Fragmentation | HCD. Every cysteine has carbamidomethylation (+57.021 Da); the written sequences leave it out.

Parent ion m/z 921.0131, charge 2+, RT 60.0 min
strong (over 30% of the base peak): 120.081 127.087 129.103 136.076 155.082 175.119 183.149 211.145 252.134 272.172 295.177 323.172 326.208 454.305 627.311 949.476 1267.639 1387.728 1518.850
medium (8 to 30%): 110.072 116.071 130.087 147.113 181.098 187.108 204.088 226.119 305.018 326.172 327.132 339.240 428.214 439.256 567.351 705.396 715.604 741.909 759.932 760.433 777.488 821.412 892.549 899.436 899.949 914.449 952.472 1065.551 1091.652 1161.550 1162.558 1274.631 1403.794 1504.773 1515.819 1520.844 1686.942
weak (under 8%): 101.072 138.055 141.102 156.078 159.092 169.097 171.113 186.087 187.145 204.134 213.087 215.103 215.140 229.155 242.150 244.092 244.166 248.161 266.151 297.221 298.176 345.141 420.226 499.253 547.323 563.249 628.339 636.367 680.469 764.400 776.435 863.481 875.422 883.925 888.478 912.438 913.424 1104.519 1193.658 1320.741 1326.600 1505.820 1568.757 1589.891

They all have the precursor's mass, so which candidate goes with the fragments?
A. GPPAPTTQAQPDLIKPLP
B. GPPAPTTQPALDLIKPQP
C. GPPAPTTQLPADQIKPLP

GPPAPTTQAQPDLIKPLP (A). How many b and y ions match? 23 for A, 12 for B and 18 for C.

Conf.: 98%
Annotation: 101.072 is Imm-Q; 116.071 is y1; 127.087 is a2; 141.102 is internal PA-CO; 155.082 is b2; 169.097 is internal PA; 211.145 is y2-H2O; 213.087 is internal PD; 226.119 is internal QP; 229.155 is y2; 252.134 is b3; 266.151 is internal PPA; 295.177 is a4; 323.172 is b4; 326.172 is internal PDL; 326.208 is y3; 339.240 is internal IKP; 420.226 is b5; 428.214 is internal PTTQ; 439.256 is internal PDLI; 454.305 is y4; 499.253 is internal PTTQA; 567.351 is internal PDLIK; 627.311 is internal PTTQAQ; 680.469 is y6; 759.932 is y14++; 760.433 is y14++ isotope; 777.488 is y7-H2O; 821.412 is b9; 863.481 is b17++; 892.549 is y8; 949.476 is b10; 1091.652 is y10; 1161.550 is b12; 1162.558 is b12 isotope; 1274.631 is b13; 1320.741 is y12; 1387.728 is b14; 1403.794 is y13-H2O; 1515.819 is b15; 1518.850 is y14; 1589.891 is y15; 1686.942 is y16